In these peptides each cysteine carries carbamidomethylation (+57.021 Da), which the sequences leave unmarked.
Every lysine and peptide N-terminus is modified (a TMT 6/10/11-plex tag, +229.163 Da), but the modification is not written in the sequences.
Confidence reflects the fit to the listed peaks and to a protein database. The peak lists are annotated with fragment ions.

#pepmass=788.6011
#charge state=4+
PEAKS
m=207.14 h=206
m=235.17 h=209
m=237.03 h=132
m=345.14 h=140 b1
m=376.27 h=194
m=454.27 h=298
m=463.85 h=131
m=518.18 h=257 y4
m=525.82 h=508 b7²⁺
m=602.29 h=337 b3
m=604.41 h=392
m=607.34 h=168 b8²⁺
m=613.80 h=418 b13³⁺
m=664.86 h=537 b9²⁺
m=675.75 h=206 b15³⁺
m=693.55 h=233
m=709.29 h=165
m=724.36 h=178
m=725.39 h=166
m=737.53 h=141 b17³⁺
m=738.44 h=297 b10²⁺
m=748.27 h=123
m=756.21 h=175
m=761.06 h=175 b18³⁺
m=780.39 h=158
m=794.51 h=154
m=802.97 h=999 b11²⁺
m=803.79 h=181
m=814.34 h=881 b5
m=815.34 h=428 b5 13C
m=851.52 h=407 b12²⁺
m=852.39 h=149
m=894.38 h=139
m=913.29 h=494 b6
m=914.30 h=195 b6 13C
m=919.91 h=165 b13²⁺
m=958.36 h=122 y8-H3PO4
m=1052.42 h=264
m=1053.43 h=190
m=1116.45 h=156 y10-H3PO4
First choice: DQEPDVHYDFEPHVSANAWS[Phospho]PVM[Oxidation]R - 98%
Modifications: phosphorylation on S20 and oxidation on M23 | Calculated mass: 3150.3746 Da | Share of listed intensity explained: 65% | Bond coverage: 15 of 23 | Protein match: Rho GTPase-activating protein 45 (ARHGAP45, Q92619) | Protein positions: 550-573 | Taxon: Homo sapiens | Neutral mass: 3150.375 Da | Order not fixed by the main ion series: Q2-E3, P4-D5, V14-S15, A16-N17, W19-S20, P21-R24

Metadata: The sample was sourced from Homo sapiens. Sample details: material: liver biopsy; clinical group: chronic hepatitis C virus infection; treatment: before and after direct-acting antiviral therapy mixed in TMT plex. The mass spectrometer used for acquisition was Orbitrap Fusion. Low-resolution MS/MS; allow 0.5 m/z on fragment masses.